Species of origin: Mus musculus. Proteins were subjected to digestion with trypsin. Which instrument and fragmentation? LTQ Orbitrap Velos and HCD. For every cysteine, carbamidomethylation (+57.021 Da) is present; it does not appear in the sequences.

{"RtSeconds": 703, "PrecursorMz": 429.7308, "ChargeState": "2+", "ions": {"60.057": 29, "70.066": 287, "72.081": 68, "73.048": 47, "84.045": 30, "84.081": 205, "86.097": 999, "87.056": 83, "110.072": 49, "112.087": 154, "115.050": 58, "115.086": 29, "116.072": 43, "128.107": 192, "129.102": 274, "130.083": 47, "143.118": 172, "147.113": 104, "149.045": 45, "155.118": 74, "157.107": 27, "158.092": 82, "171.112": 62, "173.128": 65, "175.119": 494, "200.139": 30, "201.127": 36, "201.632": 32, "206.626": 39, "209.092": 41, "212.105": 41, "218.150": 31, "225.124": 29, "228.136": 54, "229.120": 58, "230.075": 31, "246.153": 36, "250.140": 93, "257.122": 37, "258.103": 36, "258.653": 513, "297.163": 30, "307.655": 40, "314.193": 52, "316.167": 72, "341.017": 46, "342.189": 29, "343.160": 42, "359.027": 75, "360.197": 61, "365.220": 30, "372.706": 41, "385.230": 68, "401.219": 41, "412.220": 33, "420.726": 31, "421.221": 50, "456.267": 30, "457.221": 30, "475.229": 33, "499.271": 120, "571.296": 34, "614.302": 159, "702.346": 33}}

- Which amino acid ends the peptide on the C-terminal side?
  Residue: arginine (R).

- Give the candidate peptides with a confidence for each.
  GGLDNARR
How sure: 0.99
Other possibilities: nothing close

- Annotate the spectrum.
  86.10 → imm(L/I)
258.65 → y4^2
175.12 → y1
143.12 → internal GL-CO
614.30 → y5-NH3
112.09 → imm(R-NH3)
499.27 → y4-NH3
250.14 → y4-NH3^2
87.06 → a2
158.09 → y1-NH3
316.17 → y5^2
385.23 → y3-NH3
171.11 → internal GL
115.05 → b2
229.12 → internal LD
228.14 → b3
314.19 → y2-NH3
421.22 → precursor-NH3^2
343.16 → b4
401.22 → y7^2
372.71 → y6^2
307.66 → y5-NH3^2
230.08 → internal DN
420.73 → precursor-H2O^2
200.14 → a3
342.19 → internal NAR
157.11 → y1-H2O

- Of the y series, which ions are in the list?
  y1, y4, y5, y6 and y7.

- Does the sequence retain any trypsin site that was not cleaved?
  Uncut after R7; total 1.

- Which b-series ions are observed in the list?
  b2, b3 and b4.